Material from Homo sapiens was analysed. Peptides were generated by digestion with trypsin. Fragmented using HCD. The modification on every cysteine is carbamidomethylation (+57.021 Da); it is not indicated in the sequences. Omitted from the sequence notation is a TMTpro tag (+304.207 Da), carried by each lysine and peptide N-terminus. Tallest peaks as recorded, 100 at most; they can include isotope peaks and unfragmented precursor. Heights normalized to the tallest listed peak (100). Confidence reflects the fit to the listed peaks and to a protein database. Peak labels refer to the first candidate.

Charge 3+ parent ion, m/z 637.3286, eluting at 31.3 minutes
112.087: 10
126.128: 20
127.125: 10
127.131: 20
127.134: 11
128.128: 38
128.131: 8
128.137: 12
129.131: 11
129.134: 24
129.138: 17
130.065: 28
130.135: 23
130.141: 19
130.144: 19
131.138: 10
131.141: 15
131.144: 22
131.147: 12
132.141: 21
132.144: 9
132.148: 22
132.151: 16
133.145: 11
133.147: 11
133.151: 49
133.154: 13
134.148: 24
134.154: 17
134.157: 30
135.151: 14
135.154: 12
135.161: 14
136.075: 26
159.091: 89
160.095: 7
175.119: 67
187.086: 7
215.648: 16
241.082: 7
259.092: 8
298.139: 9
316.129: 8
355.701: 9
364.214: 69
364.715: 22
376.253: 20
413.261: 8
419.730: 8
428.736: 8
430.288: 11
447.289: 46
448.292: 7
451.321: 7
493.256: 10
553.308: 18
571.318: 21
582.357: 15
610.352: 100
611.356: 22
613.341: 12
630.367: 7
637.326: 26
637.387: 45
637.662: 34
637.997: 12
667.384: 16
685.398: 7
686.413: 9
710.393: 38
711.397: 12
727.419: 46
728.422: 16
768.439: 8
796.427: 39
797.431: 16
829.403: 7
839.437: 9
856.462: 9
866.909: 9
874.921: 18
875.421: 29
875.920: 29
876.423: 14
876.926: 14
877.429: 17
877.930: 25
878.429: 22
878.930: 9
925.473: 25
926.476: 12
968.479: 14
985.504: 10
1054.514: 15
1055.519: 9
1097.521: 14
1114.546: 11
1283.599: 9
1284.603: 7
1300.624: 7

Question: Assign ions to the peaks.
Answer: 175.119 = y1; 430.288 = y3; 215.648 = y3++; 630.367 = y5; 727.419 = y6; 364.214 = y6++; 856.462 = y7; 428.736 = y7++; 985.504 = y8; 493.256 = y8++; 1114.546 = y9; 1300.624 = y10; 376.253 = b1; 447.289 = b2; 610.352 = b3; 796.427 = b4; 925.473 = b5; 1054.514 = b6; 413.261 = y3-NH3; 613.341 = y5-NH3; 710.393 = y6-NH3; 355.701 = y6-NH3++; 839.437 = y7-NH3; 419.730 = y7-H2O++; 968.479 = y8-NH3; 1097.521 = y9-NH3; 1283.599 = y10-NH3; 582.357 = a3; 768.439 = a4; 637.326 = precursor+++; 241.082 = int(EE-H2O); 259.092 = int(EE); 298.139 = int(EPA); 316.129 = int(WE); 553.308 = int(PAEVR); 112.087 = R-NH3 immonium; 136.075 = Y immonium; 159.091 = W immonium; 126.128 = tag reporter; 127.125 = tag reporter; 127.131 = tag reporter; 127.134 = tag reporter; 128.128 = tag reporter; 128.131 = tag reporter; 128.137 = tag reporter; 129.131 = tag reporter; 129.134 = tag reporter; 129.138 = tag reporter; 130.135 = tag reporter; 130.141 = tag reporter; 130.144 = tag reporter; 131.138 = tag reporter; 131.141 = tag reporter; 131.144 = tag reporter; 131.147 = tag reporter; 132.141 = tag reporter; 132.144 = tag reporter; 132.148 = tag reporter; 132.151 = tag reporter; 133.145 = tag reporter; 133.147 = tag reporter; 133.151 = tag reporter; 133.154 = tag reporter; 134.148 = tag reporter; 134.154 = tag reporter; 134.157 = tag reporter; 135.151 = tag reporter; 135.154 = tag reporter; 135.161 = tag reporter; 160.095 = W immonium 13C; 364.715 = y6++ 13C; 448.292 = b2 13C; 611.356 = b3 13C; 637.662 = precursor+++ 13C; 637.997 = precursor+++ 13C2; 711.397 = y6-NH3 13C; 728.422 = y6 13C; 797.431 = b4 13C; 926.476 = b5 13C; 1055.519 = b6 13C; 1284.603 = y10-NH3 13C

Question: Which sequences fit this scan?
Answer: AAYWEEEPAEVRR
Confidence: near certain, 99%

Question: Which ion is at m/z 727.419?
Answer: The signal at m/z 727.419 corresponds to y6, namely the last 6 residues (PAEVRR), charge 1+.

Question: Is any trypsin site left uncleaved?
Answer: Missed cleavage count: 1; located after R12.

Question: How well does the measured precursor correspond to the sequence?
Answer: Computed m/z 637.3291, giving -0.8 ppm error.

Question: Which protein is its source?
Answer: SEC23-interacting protein (SEC23IP, Q9Y6Y8), residues 330 to 342.